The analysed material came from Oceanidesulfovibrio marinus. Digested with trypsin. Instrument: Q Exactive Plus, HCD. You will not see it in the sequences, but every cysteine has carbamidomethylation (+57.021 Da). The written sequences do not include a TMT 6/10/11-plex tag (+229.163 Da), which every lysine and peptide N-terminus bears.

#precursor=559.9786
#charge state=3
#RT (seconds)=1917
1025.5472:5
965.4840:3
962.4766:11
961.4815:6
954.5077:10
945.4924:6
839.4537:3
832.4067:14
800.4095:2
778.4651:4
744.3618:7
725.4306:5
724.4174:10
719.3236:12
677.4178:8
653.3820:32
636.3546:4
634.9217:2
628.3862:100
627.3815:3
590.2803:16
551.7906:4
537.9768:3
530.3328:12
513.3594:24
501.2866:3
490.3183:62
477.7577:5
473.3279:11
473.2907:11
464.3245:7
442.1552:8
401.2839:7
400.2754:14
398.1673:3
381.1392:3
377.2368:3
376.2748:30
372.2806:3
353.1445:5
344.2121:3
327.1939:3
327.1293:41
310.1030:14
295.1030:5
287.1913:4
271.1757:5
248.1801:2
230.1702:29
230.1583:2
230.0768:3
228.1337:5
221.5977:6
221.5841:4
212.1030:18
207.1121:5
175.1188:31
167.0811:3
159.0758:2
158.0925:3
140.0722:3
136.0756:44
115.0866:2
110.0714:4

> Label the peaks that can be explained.
376.2748 [y(1)+], 490.3183 [y(2)+], 653.3820 [y(3)+], 327.1939 [y(3)++], 724.4174 [y(4)+], 287.1913 [b(1)+], 400.2754 [b(2)+], 513.3594 [b(3)+], 628.3862 [b(4)+], 954.5077 [b(7)+], 1025.5472 [b(8)+], 473.2907 [y(2)-NH3+], 636.3546 [y(3)-NH3+], 372.2806 [a(2)+], 212.1030 [internal PN], 230.0768 [internal ND], 327.1293 [internal DPN], 398.1673 [internal PNDA], 442.1552 [internal DPND], 136.0756 [immonium Y], 230.1702 [intact tag]

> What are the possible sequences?
GIIDPNDAYNK - 99%

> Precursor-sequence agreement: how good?
m/z (calc) = 559.9786; error = 0.0 ppm.

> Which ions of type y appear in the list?
y1, y2, y3 and y4.